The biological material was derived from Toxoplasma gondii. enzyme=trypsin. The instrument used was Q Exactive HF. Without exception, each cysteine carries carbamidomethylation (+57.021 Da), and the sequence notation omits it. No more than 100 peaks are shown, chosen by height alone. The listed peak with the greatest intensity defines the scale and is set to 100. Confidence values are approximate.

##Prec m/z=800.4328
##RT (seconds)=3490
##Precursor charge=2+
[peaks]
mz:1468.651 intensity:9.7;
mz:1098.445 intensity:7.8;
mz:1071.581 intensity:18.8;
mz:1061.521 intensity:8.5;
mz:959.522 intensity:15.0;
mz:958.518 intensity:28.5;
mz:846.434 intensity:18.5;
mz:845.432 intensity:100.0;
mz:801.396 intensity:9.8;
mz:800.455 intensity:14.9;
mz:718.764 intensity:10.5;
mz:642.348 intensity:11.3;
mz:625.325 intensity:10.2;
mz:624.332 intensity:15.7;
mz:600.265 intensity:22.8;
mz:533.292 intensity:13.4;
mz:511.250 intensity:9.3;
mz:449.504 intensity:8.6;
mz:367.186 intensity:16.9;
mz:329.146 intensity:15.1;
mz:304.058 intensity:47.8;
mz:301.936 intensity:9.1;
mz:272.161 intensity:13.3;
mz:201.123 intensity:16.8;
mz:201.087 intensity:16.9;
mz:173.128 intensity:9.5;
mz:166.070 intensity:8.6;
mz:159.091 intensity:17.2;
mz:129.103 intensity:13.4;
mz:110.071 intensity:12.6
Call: SLAEQLLPSQATDVK [strong, 90%]
Modified residues: none
Formula: C69H118N18O25
Error: -0.3 ppm
Explained intensity: 62%
Bond coverage: 5 of 14
Residues the ladder does not order: S1-L2, E4-L6, P8-Q10, A11-K15
Interpreted peaks: 845.432 -> y8, 958.518 -> y9, 600.265 -> internal PSQATD, 846.434 -> y8 M+1, 201.087 -> internal AE, 201.123 -> b2, 624.332 -> b6-H2O, 329.146 -> internal AEQ, 959.522 -> y9 M+1, 533.292 -> y5, 129.103 -> y1-H2O, 272.161 -> b3, 642.348 -> b6, 625.325 -> b6-NH3, 173.128 -> a2, 511.250 -> b5-H2O